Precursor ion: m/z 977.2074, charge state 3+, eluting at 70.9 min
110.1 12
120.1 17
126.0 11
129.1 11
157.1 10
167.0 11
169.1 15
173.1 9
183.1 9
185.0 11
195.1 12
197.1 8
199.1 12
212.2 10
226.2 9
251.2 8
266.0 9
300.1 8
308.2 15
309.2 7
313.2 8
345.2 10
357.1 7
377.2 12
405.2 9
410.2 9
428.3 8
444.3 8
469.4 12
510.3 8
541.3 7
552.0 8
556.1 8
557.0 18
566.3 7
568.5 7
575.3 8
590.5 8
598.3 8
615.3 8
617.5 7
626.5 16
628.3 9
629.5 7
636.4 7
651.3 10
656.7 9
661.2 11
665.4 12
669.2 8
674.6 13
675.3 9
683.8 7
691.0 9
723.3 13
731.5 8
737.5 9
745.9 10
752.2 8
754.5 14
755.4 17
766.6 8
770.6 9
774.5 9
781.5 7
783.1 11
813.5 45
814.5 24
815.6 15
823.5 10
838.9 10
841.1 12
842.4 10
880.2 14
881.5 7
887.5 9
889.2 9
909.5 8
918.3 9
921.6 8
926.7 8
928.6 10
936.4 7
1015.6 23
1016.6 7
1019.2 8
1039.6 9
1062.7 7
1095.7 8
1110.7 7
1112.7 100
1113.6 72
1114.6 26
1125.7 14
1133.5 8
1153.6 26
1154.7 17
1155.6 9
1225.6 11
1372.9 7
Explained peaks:
mz,ion
345.2,y3
444.3,y4
628.3,y6
813.5,y8
928.6,y9
1015.6,y10
1112.7,y11
557.0,y11^2
1225.6,y12
1372.9,y13
889.2,y17^2
626.5,b5
754.5,b6
1039.6,b9
1153.6,b11
674.6,b13^2
909.5,b17^2
157.1,y1-18
197.1,b2-17
823.5,b7-18
921.6,b8-17
770.6,b15-18^2
120.1,imm F
814.5,y8+i
1016.6,y10+i
1113.6,y11+i
1154.7,b11+i
Suggested sequence: GRLWLQSPTGGPPPIFLPSDGQALVLGR 99%
Theoretical neutral mass: 2928.5974 Da | Precursor mass error: +1.0 ppm | Matched intensity: 42% | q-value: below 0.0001 | Organism: Mus musculus

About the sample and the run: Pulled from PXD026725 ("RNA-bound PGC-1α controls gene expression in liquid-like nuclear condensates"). The origin of the sample is Mus musculus. The study asks how the C-terminal domain of the transcriptional coactivator PGC-1α binds RNA and assembles protein complexes in muscle cells. Recombinant His-tagged PGC-1α CTD was used to pull down interacting proteins from C2C12 myotube nuclear extracts, with or without RNase treatment, against no-bait controls; TMT proteomics was also performed. Proteins were digested with trypsin. Fragment tolerance: 0.5 m/z.